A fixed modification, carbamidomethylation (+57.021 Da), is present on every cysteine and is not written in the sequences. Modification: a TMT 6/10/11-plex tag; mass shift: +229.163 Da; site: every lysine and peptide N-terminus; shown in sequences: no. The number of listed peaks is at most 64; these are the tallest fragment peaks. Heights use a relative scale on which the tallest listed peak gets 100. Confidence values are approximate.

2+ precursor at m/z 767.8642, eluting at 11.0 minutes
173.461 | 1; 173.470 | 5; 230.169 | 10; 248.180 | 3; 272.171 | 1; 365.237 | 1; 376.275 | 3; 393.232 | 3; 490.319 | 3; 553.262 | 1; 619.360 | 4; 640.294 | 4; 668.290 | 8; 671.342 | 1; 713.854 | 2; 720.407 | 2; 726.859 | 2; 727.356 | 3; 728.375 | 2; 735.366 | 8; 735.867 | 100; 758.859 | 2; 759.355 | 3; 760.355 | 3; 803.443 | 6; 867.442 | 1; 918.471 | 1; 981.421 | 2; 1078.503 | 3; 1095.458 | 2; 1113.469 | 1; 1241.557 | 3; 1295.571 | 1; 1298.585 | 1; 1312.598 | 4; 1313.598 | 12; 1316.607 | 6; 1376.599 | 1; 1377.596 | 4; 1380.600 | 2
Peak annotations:
- cleaved tag, 230.17
- a1, 365.24
- y1, 376.28
- b1, 393.23
- y2, 490.32
- b2, 553.26
- y3, 619.36
- a3, 640.29
- b3, 668.29
- y4, 720.41
- parent-CH4SO^2, 735.87
- parent-H2O^2, 758.86
- parent-NH3^2, 759.36
- y5-CH4SO, 803.44
- y5, 867.44
- y6-CH4SO, 918.47
- b6-CH4SO, 981.42
- y7-CH4SO, 1078.50
- b7-CH4SO, 1095.46
Peptide: YCDM[Oxidation]TENK
Certainty: confident, 99%
Mods: oxidation on M4
Molecular formula: C58[13C]8H105N13[15N]2O22S2
Calculated mass: 1533.7209 Da
Mass error: -4.6 ppm
Cleavages seen: 7 of 7
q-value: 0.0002
Measured neutral mass: 1533.714 Da

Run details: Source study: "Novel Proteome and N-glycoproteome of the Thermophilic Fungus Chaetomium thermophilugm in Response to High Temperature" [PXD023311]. The biological material was derived from Thermochaetoides thermophila. Recorded for this sample: strain: CGMCC 3.17990; material: mycelium; medium: CCM medium; time: 3 days growth; temperature: 30, 50 and 55 °C mixed in one TMT set; fraction: 10. Protein cleavage by trypsin. For these measurements the instrument was Q Exactive Plus and fragmentation was done by HCD.